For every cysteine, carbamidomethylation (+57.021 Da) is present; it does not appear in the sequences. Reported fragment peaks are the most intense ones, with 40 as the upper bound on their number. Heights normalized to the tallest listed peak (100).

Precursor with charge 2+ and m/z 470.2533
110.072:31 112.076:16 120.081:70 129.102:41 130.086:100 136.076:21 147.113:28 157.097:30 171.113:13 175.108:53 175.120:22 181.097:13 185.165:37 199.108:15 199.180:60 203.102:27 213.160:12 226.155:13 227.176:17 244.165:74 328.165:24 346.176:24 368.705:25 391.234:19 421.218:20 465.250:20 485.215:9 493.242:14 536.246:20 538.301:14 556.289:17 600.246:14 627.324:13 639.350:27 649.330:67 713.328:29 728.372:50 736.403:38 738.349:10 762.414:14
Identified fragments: 147.113 (y1 +K), 244.165 (y2 +P), 391.234 (y3 +F), 538.301 (y4 +F), 639.350 (y5 +T), 736.403 (y6 +P), 368.705 (y6++), 203.102 (b2 +TT), 129.102 (y1-H2O), 130.086 (y1-NH3), 226.155 (y2-H2O), 175.108 (a2), 171.113 (int(TP-CO)), 181.097 (int(TP-H2O)), 199.108 (int(TP)), 328.165 (int(PTF-H2O)), 346.176 (int(PTF)), 493.242 (int(PTFF)), 120.081 (Imm-F)
Assignment: TTPTFFPK as its M+1 isotope - 0.90
Modifications: none
Theoretical neutral mass: 937.4909 Da
Cleavages seen: 6 of 7
Neutral mass: 938.492 Da (M+1 peak)
Residues whose order the peaks leave open: none

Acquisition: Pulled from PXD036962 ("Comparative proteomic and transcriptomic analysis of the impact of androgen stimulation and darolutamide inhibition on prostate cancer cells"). Species sampled: Homo sapiens. Recorded for this sample: strain: VCaP; material: prostate cancer cell line. Cleavage enzyme: trypsin. Instrument: Q Exactive Plus, HCD.